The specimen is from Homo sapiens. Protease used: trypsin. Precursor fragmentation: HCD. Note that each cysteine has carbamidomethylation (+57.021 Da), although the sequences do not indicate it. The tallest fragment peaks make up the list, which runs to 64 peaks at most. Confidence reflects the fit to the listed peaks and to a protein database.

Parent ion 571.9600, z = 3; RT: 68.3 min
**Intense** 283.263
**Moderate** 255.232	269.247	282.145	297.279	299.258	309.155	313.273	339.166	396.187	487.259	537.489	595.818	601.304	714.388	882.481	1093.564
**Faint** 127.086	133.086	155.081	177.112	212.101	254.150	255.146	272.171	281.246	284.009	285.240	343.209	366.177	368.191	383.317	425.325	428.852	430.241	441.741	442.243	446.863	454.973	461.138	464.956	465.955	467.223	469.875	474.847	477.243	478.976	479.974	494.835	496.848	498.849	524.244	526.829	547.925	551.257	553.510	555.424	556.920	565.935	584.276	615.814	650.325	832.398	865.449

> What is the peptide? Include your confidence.
#1 (pyro)-QAVGGAGPPNPAINGSAPR 99%

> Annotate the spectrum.
mz,ion
272.171,y2 +PR
343.209,y3 +A
430.241,y4 +S
487.259,y5 +G
601.304,y6 +N
714.388,y7 +I
882.481,y9 +PA
441.741,y9 2+
1093.564,y11 +PN
595.818,y12 2+ +P
282.145,b3 +(pyro)-QAV
339.166,b4 +G
396.187,b5 +G
467.223,b6 +A
524.244,b7 +G
832.398,b10 +PPN
255.146,y2-NH3
584.276,y6-NH3
865.449,y9-NH3
615.814,y13-NH3 2+
155.081,a2
254.150,a3
368.191,a5
309.155,internal PPN
366.177,internal GPPN
477.243,internal PPNPA

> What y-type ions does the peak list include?
y2, y3, y4, y5, y6, y7, y9, y11 and y12.

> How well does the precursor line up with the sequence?
Referenced to the computed m/z of 571.9604, the error is -0.7 ppm.